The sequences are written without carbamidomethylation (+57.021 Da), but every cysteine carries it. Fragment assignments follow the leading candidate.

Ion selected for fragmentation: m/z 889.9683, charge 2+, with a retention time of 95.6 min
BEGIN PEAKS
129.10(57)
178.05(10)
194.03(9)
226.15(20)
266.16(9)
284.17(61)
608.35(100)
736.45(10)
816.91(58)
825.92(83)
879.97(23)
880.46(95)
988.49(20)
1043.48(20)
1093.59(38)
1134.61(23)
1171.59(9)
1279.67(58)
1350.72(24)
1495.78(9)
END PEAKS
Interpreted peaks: 129.10 y1-H2O, 226.15 KP internal, 266.16 y2-H2O, 284.17 y2, 608.35 y5, 736.45 y6, 816.91 b13²⁺, 825.92 y13²⁺, 1043.48 b8, 1093.59 y9, 1171.59 b9, 1279.67 y10, 1350.72 y11, 1495.78 b12
Candidate sequences:
#1 KNWAWEEVKPQVHK, 99%
Molecular formula: C83H123N23O21
Theoretical neutral mass: 1777.9264 Da
Precursor error: -2.4 ppm
Intensity explained: 76%
Bonds covered: 8 of 13
Observed mass: 1777.922 Da

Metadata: Species sampled: Pseudomonas putida KT2440. Sample conditions: strain: PaW85 (KT2440 isogenic); material: whole cells; genotype: wild type; medium: M9 glucose + casamino acids; time: mid-log phase. Proteolysis: trypsin. Tandem mass spectra were obtained on LTQ Orbitrap XL.